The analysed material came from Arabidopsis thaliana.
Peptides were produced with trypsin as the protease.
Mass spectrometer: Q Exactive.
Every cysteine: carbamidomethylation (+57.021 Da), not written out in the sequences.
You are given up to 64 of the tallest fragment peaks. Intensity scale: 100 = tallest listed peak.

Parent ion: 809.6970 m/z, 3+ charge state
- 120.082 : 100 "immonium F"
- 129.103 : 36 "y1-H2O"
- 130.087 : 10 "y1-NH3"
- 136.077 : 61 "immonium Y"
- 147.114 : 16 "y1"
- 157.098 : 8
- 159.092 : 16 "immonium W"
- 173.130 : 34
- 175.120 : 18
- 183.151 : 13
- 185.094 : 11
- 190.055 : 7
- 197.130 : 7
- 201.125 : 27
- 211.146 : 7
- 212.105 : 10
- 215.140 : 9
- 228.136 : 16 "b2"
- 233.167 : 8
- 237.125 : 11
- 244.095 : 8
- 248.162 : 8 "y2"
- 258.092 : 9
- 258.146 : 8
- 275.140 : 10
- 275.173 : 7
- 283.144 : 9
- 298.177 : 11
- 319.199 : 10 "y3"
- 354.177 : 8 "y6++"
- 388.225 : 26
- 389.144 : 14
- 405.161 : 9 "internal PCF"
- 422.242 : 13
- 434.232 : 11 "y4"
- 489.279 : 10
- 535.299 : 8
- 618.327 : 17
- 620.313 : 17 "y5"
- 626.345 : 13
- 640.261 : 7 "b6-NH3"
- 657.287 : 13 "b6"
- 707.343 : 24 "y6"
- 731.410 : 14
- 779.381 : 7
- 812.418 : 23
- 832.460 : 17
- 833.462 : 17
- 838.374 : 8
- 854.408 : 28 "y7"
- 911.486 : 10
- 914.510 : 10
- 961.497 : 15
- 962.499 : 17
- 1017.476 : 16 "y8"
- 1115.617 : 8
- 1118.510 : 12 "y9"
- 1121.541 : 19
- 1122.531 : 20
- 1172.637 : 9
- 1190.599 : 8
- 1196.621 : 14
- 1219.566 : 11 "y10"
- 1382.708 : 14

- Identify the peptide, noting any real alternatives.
  INEGNEPCFFTTYFSWDATK
Match confidence: 0.99

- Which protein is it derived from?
  Villin-2 (VLN2, O81644), residues 702 to 721 (not unique: other genes encoding it, 3).

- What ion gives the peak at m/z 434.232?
  It is y4 at m/z 434.232: the last 4 residues (DATK), charge 1+.

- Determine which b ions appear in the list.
  b2 and b6.

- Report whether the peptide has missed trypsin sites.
  It has none.